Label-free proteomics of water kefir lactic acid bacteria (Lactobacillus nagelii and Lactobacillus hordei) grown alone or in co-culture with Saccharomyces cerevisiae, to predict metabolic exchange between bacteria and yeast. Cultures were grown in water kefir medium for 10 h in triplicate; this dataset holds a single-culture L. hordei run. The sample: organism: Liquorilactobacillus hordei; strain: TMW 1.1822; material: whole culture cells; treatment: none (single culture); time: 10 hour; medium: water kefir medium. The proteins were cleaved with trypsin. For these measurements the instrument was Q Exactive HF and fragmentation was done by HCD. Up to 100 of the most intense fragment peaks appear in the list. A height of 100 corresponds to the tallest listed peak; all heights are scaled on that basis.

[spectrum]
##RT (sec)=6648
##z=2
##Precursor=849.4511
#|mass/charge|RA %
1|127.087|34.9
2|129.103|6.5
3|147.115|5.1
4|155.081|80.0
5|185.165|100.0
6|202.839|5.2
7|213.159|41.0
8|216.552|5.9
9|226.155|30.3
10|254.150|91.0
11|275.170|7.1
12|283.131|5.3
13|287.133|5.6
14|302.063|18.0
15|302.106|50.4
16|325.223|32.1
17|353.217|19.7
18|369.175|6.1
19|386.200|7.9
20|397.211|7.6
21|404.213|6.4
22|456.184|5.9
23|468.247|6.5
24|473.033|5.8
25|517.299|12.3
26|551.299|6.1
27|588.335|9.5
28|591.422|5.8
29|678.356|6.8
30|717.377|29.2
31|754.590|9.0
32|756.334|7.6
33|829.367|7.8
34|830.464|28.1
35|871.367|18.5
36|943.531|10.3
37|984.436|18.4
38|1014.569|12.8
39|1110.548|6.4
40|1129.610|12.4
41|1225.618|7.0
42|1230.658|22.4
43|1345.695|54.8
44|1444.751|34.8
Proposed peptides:
- GPVVDTDALIEALEQK: 0.99
Calculated monoisotopic mass: 1696.8883 Da
Precursor error: -0.4 ppm
Matched intensity: 60%
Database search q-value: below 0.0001
From protein: Lactate dehydrogenase (BSQ49_02390, A0A3Q8CBB8)
Measured neutral mass: 1696.888 Da
Explained peaks:
a2	127.09
y1-H2O	129.10
y1	147.12
b2	155.08
a3	226.16
b3	254.15
y2	275.17
a4	325.22
b4	353.22
y3-H2O	386.20
y3	404.21
b5	468.25
y4	517.30
y5	588.34
y6	717.38
y7	830.46
y9	1014.57
y10	1129.61
y11	1230.66
y12	1345.70
y13	1444.75